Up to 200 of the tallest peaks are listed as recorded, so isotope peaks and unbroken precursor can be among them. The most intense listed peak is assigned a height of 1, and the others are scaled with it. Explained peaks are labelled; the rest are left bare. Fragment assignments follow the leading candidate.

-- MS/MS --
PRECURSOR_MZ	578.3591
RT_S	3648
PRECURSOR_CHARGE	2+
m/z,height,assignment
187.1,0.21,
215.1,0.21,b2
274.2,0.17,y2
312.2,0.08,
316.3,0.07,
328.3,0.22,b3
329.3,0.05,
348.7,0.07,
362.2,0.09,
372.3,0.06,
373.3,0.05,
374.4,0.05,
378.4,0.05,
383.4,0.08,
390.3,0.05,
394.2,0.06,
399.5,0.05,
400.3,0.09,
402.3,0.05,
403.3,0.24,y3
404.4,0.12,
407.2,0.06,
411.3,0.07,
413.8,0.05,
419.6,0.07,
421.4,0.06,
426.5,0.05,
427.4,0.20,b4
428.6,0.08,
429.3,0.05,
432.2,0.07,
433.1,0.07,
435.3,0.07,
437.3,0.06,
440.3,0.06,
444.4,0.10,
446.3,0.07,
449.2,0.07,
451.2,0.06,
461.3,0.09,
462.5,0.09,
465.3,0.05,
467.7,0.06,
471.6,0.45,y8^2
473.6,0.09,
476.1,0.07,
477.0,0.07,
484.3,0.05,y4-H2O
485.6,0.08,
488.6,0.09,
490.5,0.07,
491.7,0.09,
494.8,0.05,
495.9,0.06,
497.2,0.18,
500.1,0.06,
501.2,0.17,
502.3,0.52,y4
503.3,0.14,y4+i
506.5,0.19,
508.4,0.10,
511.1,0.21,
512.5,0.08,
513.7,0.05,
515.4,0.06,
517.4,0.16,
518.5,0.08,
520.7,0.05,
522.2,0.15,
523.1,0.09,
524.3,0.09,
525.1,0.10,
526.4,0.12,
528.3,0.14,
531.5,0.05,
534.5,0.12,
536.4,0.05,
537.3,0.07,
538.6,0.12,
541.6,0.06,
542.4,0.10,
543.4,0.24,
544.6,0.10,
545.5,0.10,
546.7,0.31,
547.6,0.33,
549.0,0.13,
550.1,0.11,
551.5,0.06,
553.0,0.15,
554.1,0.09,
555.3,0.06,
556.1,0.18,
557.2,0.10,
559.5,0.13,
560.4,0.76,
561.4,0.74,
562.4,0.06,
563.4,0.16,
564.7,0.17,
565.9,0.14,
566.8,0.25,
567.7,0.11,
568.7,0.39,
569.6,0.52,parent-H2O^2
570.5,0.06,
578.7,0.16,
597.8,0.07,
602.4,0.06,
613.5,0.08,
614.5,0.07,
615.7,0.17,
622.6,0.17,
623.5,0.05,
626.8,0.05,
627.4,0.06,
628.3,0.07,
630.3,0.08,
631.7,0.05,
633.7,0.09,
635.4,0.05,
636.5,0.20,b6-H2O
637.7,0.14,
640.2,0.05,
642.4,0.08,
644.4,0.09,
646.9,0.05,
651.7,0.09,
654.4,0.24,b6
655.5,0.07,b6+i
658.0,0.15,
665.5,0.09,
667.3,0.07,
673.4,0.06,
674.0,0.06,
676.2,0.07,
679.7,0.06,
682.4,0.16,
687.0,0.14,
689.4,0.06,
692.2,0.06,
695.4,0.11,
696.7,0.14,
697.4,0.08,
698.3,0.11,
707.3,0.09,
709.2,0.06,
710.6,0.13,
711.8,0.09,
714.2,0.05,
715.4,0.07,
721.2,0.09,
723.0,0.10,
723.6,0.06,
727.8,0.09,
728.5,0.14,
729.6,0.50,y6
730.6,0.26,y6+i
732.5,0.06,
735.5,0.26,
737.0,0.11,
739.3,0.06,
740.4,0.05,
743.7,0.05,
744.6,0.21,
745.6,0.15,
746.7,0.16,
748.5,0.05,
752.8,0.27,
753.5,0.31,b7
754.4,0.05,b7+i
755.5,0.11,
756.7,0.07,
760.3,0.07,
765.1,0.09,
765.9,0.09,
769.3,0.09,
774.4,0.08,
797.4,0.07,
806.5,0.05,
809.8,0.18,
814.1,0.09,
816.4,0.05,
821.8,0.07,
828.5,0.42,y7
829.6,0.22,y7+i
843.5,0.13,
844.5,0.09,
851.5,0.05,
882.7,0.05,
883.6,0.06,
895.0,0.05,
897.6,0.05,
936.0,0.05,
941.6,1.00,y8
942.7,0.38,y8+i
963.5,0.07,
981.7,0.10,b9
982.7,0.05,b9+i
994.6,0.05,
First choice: TIIVNIVEVR
Confidence: very strong, 99%
Modifications: none
Chemical formula: C52H94N14O15
Calculated mass: 1154.7023 Da
Precursor error: +1.2 ppm
Bond coverage: 7 of 9
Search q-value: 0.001
Protein match: Small ribosomal subunit protein uS3 (rpsC, Q18CG5)
Protein's organism: Clostridioides difficile

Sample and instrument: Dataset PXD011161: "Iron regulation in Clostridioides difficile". The sample was taken from Clostridioides difficile 050-P50-2011. Sample details: material: cells (cytoplasmic proteome); genotype: wild type; treatment: low iron; dose: 0.2 µM iron; time: exponential growth phase; medium: Clostridium difficile minimal medium (CDMM). Proteins were proteolysed with trypsin. MS2 spectra: CID, acquired on LTQ Orbitrap Elite. Low-resolution MS/MS; allow 0.5 m/z on fragment masses.